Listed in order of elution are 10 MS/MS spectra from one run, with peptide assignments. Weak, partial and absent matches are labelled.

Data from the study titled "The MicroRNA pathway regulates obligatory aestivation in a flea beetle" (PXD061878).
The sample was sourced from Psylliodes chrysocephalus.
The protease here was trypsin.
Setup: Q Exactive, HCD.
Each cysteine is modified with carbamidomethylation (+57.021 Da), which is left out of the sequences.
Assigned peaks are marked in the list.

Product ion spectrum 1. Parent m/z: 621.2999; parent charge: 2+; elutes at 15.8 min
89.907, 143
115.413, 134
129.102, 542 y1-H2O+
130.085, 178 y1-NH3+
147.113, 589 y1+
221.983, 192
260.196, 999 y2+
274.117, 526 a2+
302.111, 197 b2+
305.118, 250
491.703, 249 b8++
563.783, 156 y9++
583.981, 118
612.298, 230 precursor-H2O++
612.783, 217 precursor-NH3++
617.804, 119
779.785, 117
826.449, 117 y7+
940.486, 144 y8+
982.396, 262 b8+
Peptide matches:
1) DWNKDHADIK | 90%
Mods: none
Elemental formula: C54H80N16O18
From protein: non-specific serine/threonine protein kinase (PSYICH_LOCUS4557, A0A9P0CR31)

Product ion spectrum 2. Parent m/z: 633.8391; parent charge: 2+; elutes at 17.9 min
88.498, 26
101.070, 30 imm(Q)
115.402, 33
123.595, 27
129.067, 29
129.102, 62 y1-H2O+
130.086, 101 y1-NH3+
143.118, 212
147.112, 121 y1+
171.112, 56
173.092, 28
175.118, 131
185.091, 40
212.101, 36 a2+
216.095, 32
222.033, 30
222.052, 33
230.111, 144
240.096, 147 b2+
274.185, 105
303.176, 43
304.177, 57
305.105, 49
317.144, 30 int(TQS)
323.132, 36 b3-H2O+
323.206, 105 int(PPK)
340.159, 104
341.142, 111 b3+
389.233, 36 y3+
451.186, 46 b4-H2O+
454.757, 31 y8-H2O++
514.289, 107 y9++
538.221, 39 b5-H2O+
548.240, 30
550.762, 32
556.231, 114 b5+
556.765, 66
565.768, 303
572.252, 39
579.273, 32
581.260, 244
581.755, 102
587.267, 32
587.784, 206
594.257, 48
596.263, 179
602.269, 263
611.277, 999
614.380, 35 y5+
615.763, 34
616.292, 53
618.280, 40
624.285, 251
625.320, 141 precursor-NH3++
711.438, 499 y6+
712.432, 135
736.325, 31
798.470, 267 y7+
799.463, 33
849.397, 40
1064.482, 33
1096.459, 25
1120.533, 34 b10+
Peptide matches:
1) [-17.0265]-QQTQSPPKLEK | 95%
Mods: cyclisation to pyroglutamate on the N-terminus
Elemental formula: C55H91N15O19
From protein: Fatty acid synthase (PSYICH_LOCUS15116, A0A9P0DBQ1)

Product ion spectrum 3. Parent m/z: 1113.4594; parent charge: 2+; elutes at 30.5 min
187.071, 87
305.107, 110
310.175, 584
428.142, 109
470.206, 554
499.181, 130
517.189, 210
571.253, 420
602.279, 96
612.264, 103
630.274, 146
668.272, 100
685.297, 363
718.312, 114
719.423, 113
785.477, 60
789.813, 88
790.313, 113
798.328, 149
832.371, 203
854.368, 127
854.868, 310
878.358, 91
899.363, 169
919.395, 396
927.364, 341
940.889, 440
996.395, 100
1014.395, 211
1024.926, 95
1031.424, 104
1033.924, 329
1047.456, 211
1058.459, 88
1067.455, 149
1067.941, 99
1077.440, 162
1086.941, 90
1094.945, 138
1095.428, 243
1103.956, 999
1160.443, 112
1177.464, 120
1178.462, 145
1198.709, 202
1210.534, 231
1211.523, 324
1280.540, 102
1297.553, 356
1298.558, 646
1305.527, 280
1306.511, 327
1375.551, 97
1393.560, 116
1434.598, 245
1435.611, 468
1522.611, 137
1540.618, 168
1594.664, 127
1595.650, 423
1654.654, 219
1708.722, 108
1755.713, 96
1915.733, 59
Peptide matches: no peptide assigned

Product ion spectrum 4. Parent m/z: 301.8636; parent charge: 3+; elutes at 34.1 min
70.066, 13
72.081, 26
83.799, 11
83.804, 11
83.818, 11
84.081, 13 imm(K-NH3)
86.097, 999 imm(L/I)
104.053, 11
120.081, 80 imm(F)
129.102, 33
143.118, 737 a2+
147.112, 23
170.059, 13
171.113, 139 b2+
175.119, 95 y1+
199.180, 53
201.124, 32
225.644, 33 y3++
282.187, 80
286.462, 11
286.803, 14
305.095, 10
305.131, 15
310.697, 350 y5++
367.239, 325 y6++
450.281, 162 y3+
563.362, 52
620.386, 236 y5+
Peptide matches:
1) GIIIGKFR | 30%
2) GIIGIKFR | 25%
3) something unlisted | 45%

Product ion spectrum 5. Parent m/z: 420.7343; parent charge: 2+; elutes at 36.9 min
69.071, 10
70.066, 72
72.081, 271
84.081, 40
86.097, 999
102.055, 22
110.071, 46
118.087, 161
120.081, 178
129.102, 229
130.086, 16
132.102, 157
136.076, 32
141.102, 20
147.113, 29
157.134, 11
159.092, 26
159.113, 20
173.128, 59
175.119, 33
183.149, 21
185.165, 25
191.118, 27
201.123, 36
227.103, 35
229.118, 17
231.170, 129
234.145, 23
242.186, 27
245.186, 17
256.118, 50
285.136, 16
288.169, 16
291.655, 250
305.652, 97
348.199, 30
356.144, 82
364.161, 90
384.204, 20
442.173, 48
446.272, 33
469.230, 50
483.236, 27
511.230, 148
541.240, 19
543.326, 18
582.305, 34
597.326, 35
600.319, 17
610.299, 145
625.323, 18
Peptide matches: none found

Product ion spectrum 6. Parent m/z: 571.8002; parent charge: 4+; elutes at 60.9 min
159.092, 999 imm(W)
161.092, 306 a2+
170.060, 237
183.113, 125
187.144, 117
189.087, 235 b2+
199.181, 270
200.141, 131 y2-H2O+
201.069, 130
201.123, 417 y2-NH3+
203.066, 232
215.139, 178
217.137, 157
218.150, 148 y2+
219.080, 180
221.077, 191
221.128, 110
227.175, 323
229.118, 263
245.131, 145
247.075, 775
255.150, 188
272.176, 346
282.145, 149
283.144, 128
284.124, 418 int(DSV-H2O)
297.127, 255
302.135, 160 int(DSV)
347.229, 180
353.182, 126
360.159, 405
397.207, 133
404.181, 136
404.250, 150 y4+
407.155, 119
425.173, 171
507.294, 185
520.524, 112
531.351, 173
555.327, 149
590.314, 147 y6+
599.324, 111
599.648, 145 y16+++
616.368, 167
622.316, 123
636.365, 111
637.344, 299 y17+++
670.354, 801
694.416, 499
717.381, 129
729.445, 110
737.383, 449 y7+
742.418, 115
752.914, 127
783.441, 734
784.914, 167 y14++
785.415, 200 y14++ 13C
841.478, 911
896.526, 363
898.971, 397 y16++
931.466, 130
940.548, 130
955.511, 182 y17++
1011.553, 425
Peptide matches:
1) STWLDINIRPDHVFADSVAK | 90%
Mods: none
Elemental formula: C103H158N28O31
From protein: Fatty acyl-CoA reductase (PSYICH_LOCUS14473, A0A9P0D9B8)

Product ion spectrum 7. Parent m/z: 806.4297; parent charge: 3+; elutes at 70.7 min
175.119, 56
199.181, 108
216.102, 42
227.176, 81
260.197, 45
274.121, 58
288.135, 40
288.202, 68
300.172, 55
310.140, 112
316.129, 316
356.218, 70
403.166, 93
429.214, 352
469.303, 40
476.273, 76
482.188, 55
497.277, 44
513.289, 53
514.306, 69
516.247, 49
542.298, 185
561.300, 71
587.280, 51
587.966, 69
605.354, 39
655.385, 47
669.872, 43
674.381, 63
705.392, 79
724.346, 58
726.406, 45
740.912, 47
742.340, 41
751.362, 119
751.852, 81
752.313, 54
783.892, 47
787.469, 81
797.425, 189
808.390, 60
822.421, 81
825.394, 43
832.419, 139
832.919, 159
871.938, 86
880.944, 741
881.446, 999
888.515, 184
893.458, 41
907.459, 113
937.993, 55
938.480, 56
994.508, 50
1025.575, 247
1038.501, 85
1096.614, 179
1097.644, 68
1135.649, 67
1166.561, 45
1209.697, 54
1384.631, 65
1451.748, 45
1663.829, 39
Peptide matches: not identified

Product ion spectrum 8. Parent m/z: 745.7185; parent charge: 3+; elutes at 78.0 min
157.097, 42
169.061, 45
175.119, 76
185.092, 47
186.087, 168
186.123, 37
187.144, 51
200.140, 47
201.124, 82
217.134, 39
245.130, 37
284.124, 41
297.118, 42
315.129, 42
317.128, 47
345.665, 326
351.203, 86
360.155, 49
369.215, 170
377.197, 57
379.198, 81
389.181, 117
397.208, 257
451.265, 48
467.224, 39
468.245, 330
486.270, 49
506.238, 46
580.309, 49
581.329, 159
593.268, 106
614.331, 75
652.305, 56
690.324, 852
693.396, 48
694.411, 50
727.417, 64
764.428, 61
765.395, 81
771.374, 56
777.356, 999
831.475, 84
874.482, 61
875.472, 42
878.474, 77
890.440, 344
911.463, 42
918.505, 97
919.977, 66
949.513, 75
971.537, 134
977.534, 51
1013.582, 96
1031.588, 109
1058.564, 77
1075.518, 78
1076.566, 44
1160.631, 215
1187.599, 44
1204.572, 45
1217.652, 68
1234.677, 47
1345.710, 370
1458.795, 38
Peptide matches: no reliable match

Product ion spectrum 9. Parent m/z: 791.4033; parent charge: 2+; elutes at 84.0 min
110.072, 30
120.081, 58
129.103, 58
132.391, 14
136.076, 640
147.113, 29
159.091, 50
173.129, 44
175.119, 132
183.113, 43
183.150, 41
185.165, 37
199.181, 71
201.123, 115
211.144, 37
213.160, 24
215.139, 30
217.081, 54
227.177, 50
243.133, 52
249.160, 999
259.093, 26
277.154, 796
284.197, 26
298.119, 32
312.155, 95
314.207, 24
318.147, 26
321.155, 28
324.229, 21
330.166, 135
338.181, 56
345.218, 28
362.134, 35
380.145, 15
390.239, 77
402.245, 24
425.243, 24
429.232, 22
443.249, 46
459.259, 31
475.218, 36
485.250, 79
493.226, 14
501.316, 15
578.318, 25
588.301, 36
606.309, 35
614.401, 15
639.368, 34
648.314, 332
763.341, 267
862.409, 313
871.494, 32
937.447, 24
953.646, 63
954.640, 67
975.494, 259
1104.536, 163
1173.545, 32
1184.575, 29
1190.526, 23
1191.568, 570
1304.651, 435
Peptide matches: no confident match

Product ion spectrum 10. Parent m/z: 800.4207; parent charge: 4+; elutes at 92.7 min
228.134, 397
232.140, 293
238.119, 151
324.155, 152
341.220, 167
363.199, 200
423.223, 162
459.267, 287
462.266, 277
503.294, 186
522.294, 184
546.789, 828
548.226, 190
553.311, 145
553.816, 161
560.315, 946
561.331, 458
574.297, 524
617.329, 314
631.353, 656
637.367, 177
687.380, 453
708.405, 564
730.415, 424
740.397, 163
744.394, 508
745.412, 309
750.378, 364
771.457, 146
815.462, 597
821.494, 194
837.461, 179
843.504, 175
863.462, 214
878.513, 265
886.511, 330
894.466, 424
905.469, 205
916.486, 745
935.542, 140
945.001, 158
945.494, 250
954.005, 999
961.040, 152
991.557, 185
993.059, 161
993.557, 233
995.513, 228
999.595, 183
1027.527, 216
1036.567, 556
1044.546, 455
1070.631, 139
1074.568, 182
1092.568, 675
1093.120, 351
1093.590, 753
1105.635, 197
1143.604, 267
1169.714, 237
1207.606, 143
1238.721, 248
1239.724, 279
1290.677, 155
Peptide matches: no confident match
A peptide near this m/z would explain some peaks: NPLAGLAALGLGGLGPTAAGGLNPAALAALAGSQLR [z=4] - y4+ 503.294, y5+ 560.315, y6+ 631.353, b7+ 637.367, b8+ 708.405, b10+ 878.513, y9+ 886.511, y10+ 999.595, y11+ 1070.631, b13+ 1105.635, y13+ 1238.721